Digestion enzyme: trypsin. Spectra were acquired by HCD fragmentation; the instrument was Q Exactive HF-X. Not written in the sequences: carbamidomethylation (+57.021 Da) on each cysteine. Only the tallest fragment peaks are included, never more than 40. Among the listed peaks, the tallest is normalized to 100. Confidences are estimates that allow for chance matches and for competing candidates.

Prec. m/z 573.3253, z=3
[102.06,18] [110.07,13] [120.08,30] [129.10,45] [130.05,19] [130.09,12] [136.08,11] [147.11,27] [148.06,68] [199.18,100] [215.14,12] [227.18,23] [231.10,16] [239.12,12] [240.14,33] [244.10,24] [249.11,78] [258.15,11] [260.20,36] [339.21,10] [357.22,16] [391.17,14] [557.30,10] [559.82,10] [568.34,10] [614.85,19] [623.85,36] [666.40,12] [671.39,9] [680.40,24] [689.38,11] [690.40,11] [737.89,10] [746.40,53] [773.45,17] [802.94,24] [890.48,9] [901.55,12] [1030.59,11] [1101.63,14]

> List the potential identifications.
IINEFAEKAEALEIK
Estimated probability: 99%

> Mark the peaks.
y1 +K = 147.11 | y2 +I = 260.20 | y7 = 773.45 | y8 +K = 901.55 | y9 +E = 1030.59 | y10 +A = 1101.63 | y12²⁺ +EF = 689.38 | y13²⁺ +N = 746.40 | y14²⁺ +I = 802.94 | b2 +II = 227.18 | y1-H2O = 129.10 | y1-NH3 = 130.09 | y13-NH3²⁺ = 737.89 | a2 = 199.18 | EK-H2O internal = 240.14 | NE internal = 244.10 | EK internal = 258.15 | NEF internal = 391.17 | imm. E = 102.06 | imm. F = 120.08